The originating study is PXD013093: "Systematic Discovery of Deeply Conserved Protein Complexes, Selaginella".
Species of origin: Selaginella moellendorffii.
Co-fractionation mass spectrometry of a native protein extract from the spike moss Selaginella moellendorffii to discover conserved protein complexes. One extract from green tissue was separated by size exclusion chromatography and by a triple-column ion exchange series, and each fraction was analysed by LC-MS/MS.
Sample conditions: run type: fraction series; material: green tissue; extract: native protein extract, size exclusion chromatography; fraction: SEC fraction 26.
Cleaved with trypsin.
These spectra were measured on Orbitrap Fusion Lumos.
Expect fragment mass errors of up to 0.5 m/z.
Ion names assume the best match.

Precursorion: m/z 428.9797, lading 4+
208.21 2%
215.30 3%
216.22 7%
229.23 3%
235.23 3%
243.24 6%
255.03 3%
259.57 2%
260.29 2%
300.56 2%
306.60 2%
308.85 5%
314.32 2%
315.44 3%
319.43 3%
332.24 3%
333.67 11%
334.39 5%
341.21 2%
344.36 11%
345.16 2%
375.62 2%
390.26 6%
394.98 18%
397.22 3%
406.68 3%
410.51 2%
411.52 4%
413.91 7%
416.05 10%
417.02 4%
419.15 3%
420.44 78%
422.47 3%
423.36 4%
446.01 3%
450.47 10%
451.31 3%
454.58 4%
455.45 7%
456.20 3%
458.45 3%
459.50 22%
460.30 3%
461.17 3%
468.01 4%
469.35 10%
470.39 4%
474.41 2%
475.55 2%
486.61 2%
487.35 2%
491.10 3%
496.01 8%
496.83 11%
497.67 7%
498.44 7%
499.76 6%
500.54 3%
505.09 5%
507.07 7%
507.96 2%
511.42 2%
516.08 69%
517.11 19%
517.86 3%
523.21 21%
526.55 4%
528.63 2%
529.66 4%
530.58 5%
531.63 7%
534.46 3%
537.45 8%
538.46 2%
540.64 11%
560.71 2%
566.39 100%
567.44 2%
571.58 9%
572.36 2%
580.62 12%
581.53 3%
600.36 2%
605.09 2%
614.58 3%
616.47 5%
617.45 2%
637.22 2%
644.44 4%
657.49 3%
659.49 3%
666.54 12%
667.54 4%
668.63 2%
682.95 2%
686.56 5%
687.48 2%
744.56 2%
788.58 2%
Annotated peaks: 332.24 -> y3 +QGK, 469.35 -> y4 +H, 394.98 -> y7²⁺ +TAF, 459.50 -> y8²⁺ +E, 516.08 -> y9²⁺ +L, 580.62 -> y10²⁺ +E, 496.83 -> y13³⁺ +SKL, 450.47 -> y8-H2O²⁺, 344.36 -> y6²⁺ or y9³⁺, 523.21 -> b14³⁺ or y14-H2O³⁺, 470.39 -> y4+i
Proposed sequence: QPSKLELETAFHQGK
Chance of being right: 99%
Also possible: n/a
Theoretical neutral mass: 1711.8893 Da
Explained intensity: 26%
Backbone bonds with an ion: 7 of 14
Stretches of unproven order: Q1-P2, S3-L5, T9-F11, Q13-K15